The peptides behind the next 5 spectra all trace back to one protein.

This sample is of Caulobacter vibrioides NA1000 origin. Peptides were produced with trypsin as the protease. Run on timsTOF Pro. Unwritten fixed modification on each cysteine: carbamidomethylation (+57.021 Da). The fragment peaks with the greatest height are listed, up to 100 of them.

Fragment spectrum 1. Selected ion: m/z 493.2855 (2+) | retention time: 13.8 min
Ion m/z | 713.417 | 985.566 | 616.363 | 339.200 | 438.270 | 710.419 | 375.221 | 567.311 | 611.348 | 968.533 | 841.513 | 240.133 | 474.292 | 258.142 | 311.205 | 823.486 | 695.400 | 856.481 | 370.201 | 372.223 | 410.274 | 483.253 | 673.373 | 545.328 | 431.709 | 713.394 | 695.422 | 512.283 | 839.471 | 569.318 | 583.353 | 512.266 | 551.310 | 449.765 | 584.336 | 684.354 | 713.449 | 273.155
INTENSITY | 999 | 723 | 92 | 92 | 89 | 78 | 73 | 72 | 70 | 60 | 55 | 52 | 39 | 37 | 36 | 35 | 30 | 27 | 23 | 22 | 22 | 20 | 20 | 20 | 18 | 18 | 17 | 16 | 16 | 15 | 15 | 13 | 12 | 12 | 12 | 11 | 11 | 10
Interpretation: SGKPAAVVEK
Confidence: 99%
Fragment matches: 375.22 y3+ +VEK, 474.29 y4+ +V, 545.33 y5+ +A, 616.36 y6+ +A, 713.42 y7+ +P, 841.51 y8+ +K, 449.77 y9++ +G, 273.16 b3+ +SGK, 370.20 b4+ +P, 512.28 b6+ +AA, 611.35 b7+ +V, 710.42 b8+ +V, 839.47 b9+ +E, 258.14 y2-H2O+, 695.40 y7-H2O+, 583.35 a7+, 985.57 precursor+, 240.13 internal PAA, 339.20 internal PAAV, 438.27 internal PAAVV, 567.31 internal PAAVVE

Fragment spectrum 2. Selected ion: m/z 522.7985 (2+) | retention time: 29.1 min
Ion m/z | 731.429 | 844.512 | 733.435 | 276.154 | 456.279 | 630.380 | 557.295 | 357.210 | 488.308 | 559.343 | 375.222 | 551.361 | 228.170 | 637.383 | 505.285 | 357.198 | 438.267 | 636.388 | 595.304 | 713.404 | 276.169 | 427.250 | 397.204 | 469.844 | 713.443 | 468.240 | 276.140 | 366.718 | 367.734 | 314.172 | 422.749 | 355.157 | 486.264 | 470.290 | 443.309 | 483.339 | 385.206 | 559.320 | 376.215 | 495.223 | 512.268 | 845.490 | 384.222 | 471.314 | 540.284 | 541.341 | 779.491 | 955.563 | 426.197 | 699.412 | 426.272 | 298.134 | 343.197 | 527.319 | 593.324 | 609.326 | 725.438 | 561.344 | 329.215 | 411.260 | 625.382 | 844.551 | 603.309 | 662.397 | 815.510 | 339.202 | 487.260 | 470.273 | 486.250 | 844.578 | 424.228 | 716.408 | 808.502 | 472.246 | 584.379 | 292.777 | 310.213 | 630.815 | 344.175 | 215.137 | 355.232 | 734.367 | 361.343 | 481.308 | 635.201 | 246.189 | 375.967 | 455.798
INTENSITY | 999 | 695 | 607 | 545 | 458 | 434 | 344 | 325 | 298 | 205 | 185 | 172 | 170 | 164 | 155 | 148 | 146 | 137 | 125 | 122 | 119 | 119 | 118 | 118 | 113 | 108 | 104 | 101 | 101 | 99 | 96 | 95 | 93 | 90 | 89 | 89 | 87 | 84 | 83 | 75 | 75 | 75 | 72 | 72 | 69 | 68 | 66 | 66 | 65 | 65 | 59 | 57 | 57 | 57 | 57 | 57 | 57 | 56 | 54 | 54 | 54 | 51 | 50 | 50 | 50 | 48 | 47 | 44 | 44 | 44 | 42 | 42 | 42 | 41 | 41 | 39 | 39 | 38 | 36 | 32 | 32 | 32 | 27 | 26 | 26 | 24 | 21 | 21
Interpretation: AEITAALVKE
Confidence: 99%
Fragment matches: 276.15 y2+ +KE, 375.22 y3+ +V, 488.31 y4+ +L, 559.34 y5+ +A, 630.38 y6+ +A, 731.43 y7+ +T, 844.51 y8+ +I, 314.17 b3+ +AEI, 486.25 b5+ +TA, 557.30 b6+ +A, 357.21 y3-H2O+, 470.29 y4-H2O+, 541.34 y5-H2O+, 955.56 y9-H2O+, 397.20 b4-H2O+, 468.24 b5-H2O+, 215.14 internal IT, 228.17 internal VK, 355.23 internal AALV

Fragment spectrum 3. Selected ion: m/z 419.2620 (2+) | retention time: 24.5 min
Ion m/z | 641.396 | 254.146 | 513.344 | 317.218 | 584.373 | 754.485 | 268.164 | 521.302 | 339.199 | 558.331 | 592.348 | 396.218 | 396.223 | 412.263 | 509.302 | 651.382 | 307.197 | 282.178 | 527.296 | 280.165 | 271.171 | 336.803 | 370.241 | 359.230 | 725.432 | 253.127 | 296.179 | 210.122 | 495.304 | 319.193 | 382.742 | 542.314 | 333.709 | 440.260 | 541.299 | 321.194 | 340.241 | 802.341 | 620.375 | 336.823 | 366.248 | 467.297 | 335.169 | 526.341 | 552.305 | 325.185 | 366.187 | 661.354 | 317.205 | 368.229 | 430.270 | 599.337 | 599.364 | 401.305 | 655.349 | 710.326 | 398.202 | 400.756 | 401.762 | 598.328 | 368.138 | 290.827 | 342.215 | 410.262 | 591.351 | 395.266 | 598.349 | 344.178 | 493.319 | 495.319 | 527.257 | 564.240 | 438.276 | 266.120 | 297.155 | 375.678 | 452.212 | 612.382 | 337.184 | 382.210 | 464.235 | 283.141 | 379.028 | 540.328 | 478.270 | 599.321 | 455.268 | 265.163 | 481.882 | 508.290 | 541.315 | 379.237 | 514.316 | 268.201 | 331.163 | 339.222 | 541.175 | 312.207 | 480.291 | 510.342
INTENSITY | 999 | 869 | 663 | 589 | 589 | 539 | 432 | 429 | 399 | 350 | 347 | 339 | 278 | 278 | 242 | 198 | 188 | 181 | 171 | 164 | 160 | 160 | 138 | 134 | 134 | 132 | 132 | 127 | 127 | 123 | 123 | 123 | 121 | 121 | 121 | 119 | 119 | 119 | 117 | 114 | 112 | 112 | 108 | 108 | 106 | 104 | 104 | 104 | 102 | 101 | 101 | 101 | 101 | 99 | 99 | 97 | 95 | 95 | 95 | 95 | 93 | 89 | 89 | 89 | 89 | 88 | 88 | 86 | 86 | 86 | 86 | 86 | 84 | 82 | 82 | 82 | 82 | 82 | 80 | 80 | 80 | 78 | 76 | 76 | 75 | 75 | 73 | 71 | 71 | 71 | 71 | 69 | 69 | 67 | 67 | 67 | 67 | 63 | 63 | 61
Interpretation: T(-18.01)LGAPVAVK
Confidence: 90%
Fragment matches: 317.22 y3+ +AVK, 513.34 y5+ +PV, 584.37 y6+ +A, 641.40 y7+ +G, 754.49 y8+ +L, 254.15 b3+ +T(-18.01)LG, 325.19 b4+ +A, 521.30 b6+ +PV, 592.35 b7+ +A, 410.26 precursor-H2O++, 268.16 internal APV, 339.20 internal LGAP

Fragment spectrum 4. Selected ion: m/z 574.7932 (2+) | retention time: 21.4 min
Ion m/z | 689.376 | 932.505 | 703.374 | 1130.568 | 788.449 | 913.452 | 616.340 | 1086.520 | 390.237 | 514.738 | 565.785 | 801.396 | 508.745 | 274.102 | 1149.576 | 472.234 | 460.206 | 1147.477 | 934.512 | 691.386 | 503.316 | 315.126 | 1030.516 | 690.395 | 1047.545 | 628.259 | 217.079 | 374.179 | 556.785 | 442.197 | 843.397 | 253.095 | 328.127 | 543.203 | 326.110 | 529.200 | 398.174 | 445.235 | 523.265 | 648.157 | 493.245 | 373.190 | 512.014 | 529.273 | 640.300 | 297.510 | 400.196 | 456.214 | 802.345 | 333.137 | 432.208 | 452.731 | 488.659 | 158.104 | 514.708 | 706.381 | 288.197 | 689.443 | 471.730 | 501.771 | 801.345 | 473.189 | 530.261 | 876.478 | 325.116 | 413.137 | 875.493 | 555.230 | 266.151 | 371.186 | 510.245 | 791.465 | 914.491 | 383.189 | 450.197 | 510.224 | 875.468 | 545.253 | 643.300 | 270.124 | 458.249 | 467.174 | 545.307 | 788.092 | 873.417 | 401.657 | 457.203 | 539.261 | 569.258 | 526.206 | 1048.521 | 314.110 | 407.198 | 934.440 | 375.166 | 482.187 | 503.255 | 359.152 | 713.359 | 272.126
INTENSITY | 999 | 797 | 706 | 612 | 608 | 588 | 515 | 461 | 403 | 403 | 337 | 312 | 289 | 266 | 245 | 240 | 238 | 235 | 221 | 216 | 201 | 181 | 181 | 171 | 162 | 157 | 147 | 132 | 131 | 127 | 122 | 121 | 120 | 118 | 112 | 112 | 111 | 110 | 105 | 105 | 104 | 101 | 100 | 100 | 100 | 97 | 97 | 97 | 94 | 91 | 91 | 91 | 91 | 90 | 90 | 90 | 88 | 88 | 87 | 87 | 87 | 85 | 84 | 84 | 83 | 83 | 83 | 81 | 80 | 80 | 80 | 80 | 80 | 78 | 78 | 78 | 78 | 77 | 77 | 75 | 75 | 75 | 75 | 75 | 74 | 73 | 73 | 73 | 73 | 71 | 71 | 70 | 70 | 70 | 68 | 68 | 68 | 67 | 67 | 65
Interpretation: TDGSVDAITAAK
Confidence: 99%
Fragment matches: 390.24 y4+, 503.32 y5+ +I, 689.38 y7+ +DA, 788.45 y8+ +V, 875.49 y9+ +S, 932.51 y10+ +G, 1047.55 y11+ +D, 217.08 b2+ +TD, 274.10 b3+ +G, 460.21 b5+ +SV, 914.49 y10-H2O+, 458.25 y10-NH3++, 1030.52 y11-NH3+, 442.20 b5-H2O+, 628.26 b7-H2O+, 432.21 a5+, 565.79 precursor-H2O++

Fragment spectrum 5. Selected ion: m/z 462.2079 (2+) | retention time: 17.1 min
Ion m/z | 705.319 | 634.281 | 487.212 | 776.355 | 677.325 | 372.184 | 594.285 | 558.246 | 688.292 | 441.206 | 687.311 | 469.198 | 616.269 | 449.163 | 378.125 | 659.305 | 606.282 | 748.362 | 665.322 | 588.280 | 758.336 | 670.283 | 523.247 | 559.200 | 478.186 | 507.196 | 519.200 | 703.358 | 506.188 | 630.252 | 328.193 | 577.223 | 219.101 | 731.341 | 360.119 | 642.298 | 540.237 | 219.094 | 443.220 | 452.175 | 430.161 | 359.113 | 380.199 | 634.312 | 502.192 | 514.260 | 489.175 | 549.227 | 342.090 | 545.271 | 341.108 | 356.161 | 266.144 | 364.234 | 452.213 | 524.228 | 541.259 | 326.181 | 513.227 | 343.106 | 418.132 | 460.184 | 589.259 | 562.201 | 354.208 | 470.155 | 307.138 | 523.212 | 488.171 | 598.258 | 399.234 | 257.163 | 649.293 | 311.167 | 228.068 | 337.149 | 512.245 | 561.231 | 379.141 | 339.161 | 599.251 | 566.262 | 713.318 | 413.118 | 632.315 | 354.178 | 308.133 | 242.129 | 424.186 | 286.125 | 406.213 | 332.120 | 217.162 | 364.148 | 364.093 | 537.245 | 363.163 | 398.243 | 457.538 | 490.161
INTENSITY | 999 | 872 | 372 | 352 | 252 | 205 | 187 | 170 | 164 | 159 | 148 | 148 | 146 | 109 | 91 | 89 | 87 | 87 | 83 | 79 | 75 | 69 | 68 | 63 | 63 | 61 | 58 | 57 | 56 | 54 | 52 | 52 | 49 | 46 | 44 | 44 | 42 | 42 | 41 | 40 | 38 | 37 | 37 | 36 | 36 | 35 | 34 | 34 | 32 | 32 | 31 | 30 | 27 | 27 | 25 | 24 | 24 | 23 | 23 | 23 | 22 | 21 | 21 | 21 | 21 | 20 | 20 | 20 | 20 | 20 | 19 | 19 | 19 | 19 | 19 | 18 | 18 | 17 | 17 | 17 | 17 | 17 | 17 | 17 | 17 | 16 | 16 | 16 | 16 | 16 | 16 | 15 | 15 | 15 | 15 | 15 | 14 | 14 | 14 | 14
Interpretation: KQDDFAAE
Confidence: 95%
Fragment matches: 219.09 y2+ +AE, 257.16 b2+ +KQ, 372.18 b3+ +D, 487.21 b4+ +D, 634.28 b5+ +F, 705.32 b6+ +A, 776.36 b7+ +A, 354.18 b3-H2O+, 469.20 b4-H2O+, 616.27 b5-H2O+, 687.31 b6-H2O+, 688.29 b6-NH3+, 758.34 b7-H2O+, 677.33 a6+, 748.36 a7+, 449.16 internal DDFA, 506.19 internal QDDF

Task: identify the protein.
Elongation factor Ts (tsf, B8GWS2).

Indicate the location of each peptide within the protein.
AEITAALVKE (2-11), TDGSVDAITAAK (107-118), SGKPAAVVEK (228-237), TLGAPVAVK (275-283), KQDDFAAE (297-304).

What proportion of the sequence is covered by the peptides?
16% of the protein: 49 of 312 residues.